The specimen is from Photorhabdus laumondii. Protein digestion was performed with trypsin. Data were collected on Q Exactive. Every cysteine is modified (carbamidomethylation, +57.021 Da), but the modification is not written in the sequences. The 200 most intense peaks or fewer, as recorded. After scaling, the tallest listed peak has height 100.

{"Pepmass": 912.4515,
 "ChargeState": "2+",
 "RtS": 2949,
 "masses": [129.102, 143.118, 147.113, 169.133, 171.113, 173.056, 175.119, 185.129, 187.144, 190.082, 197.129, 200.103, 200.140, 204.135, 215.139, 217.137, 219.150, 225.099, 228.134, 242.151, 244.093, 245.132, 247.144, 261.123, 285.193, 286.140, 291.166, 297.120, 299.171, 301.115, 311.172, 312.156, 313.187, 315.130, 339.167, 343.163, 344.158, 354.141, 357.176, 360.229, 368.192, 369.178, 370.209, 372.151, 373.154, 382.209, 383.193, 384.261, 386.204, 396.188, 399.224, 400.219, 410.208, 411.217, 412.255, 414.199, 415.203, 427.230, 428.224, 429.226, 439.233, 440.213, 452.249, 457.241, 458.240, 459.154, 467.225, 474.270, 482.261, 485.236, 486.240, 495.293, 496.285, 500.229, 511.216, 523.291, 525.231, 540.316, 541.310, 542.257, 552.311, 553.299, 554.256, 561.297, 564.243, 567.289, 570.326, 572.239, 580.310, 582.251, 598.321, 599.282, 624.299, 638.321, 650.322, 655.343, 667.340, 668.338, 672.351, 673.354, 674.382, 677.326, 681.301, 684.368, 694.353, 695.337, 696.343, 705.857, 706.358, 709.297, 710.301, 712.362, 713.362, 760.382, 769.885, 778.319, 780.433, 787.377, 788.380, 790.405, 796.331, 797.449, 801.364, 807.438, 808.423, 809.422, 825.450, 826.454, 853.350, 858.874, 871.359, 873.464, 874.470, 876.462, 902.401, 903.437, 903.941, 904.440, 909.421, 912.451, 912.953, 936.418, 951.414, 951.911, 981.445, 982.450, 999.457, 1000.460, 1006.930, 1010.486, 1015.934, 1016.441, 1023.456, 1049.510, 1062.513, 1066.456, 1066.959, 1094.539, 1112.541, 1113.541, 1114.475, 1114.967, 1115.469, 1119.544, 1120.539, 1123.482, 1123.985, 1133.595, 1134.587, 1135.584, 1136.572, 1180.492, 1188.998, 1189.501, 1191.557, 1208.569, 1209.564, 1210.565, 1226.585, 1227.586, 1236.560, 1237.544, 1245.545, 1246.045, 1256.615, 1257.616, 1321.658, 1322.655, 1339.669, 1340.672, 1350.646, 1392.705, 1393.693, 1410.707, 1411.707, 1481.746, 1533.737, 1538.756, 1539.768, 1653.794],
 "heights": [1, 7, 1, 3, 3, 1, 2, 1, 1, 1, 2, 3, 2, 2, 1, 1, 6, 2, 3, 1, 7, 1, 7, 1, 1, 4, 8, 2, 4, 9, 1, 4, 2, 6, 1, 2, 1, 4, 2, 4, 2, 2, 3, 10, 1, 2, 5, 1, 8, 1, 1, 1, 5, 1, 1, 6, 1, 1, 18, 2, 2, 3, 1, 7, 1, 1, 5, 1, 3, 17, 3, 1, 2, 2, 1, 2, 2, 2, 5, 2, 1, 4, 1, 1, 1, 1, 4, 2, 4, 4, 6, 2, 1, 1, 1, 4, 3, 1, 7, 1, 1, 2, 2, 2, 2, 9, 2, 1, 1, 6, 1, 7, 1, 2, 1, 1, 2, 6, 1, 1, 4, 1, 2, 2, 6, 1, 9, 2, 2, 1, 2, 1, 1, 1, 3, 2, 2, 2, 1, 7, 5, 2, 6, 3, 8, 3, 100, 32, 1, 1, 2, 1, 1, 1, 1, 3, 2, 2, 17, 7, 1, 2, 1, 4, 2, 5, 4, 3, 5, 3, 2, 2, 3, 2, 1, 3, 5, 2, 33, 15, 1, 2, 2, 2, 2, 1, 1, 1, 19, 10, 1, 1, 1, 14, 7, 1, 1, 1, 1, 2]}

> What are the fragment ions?
y1-H2O (129.102) | a2 (143.118) | y1 (147.113) | b2 (171.113) | int. DG (173.056) | int. AL (185.129) | int. GAA (200.103) | int. LN-CO (200.140) | y2 (204.135) | int. ML-CO (217.137) | int. HS (225.099) | int. LN (228.134) | int. DGA (244.093) | int. ML (245.132) | b3 (286.140) | y3 (291.166) | int. ALN (299.171) | int. GAAL (313.187) | int. DGAA (315.130) | b4 (343.163) | int. IDGA (357.176) | int. AALN (370.209) | a5 (386.204) | b5-H2O (396.188) | int. ALNI (412.255) | b5 (414.199) | b5 13C (415.203) | y4 (428.224) | y4 13C (429.226) | int. NIPD (440.213) | a6 (457.241) | a6 13C (458.240) | int. PDDM (459.154) | b6-H2O (467.225) | b6 (485.236) | b6 13C (486.240) | y9++ (500.229) | y5 (541.310) | a7 (570.326) | int. PDDML (572.239) | b7-H2O (580.310) | b7 (598.321) | y6 (672.351) | y6 13C (673.354) | a8 (684.368) | b8-H2O (694.353) | b8-NH3 (695.337) | b8-NH3 13C (696.343) | y13++ (705.857) | y13++ 13C (706.358) | int. PDDMLH (709.297) | int. PDDMLH 13C (710.301) | b8 (712.362) | b8 13C (713.362) | y15++ (769.885) | y7 (787.377) | y7 13C (788.380) | a9 (797.449) | b9-H2O (807.438) | b9-NH3 (808.423) | b9-NH3 13C (809.422) | b9 (825.450) | b9 13C (826.454) | y8 (902.401) | precursor++ (912.451) | precursor++ 13C (912.953) | y9-H2O (981.445) | y9-H2O 13C (982.450) | y9 (999.457) | y9 13C (1000.460) | y10-H2O (1094.539) | y10 (1112.541) | y10 13C (1113.541) | y11-H2O (1208.569) | y11-NH3 (1209.564) | y11-NH3 13C (1210.565) | y11 (1226.585) | y11 13C (1227.586) | y12-H2O (1321.658) | y12-H2O 13C (1322.655) | y12 (1339.669) | y12 13C (1340.672) | y13-H2O (1392.705) | y13-H2O 13C (1393.693) | y13 (1410.707) | y13 13C (1411.707) | y14 (1481.746) | b15 (1533.737) | y15 (1538.756) | y15 13C (1539.768) | y16 (1653.794)

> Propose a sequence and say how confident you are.
GIDGAALNIPDDMLHSGK, almost certain

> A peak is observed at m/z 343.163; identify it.
What appears at m/z 343.163 is b4, namely the first 4 residues (GIDG), charge 1+.

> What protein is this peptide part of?
Nucleotide-binding protein plu3881 (plu3881, Q7N0K1), residues 73 to 90.

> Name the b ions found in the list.
b2, b3, b4, b5, b6, b7, b8, b9 and b15.

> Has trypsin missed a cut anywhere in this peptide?
None.